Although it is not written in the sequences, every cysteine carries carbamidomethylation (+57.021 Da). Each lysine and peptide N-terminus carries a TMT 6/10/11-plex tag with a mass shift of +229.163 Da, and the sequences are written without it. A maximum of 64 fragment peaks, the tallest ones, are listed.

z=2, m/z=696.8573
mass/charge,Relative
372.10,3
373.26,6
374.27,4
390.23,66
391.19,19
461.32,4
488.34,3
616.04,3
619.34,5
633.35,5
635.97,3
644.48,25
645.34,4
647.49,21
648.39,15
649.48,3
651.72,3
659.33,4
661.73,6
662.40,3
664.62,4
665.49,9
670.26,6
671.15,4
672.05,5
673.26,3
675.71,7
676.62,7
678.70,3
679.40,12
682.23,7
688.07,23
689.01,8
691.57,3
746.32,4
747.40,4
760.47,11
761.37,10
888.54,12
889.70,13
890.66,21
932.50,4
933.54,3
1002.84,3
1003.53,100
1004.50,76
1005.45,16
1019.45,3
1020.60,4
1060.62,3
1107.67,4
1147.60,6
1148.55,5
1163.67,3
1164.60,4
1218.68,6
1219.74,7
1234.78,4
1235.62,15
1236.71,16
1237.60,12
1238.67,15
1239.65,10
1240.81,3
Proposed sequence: GSSWLQDGSAR
ID confidence: 0.99
Monoisotopic mass: 1391.6996 Da
Precursor mass error: +0.3 ppm
Bond coverage: 9 of 10
Residues whose order the peaks leave open: G1-S2
Ions assigned: {"y_4": 390.23, "y_6": 633.35, "y_8": 932.50, "y_9": 1019.45, "b_3": 461.32, "b_4": 647.49, "b_5": 760.47, "b_6": 888.54, "b_7": 1003.53, "b_8": 1060.62, "b_9": 1147.60, "b_10": 1218.68, "y_4-NH3": 373.26, "y_5-NH3": 488.34, "a_4": 619.34, "prec-H2O 2+": 688.07, "y_4 13C": 391.19, "b_7 13C": 1004.50}

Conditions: The specimen is from Homo sapiens. Sample details: material: GFP-trap pulldown from cultured cells; treatment: GFP-trap pull-down; method: TMT 10plex, high-pH fractionated, SPS-MS3, Proteome Discoverer result file. The enzyme used for digestion was trypsin. Peptides were fragmented with CID. The fragment scans are low resolution (about ±0.5 m/z).